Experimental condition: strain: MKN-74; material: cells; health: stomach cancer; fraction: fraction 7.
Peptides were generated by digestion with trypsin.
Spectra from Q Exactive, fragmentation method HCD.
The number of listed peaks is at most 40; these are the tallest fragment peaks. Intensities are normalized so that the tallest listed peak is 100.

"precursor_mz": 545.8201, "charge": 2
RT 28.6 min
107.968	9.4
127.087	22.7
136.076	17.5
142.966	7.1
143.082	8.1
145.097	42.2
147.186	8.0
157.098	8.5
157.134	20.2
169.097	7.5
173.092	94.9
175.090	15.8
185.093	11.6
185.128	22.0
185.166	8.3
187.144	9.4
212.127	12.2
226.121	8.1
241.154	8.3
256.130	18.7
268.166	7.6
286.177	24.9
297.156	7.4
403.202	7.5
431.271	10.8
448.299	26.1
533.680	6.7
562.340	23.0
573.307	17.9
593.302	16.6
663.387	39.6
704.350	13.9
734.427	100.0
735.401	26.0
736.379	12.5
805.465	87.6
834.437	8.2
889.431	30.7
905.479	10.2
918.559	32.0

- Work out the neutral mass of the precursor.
  1089.626 Da, from (m/z − 1.00728) × 2.

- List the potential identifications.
  1. TALAATNPAVR(+6) - firm, 99%

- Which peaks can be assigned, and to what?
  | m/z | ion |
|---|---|
| 143.082 | int(AA) |
| 145.097 | a2 |
| 157.134 | int(AL-CO) |
| 169.097 | int(PA) |
| 173.092 | b2 |
| 185.128 | int(AL) |
| 268.166 | b3-H2O |
| 286.177 | b3 |
| 431.271 | y4-NH3 |
| 448.299 | y4 |
| 562.340 | y5 |
| 663.387 | y6 |
| 734.427 | y7 |
| 805.465 | y8 |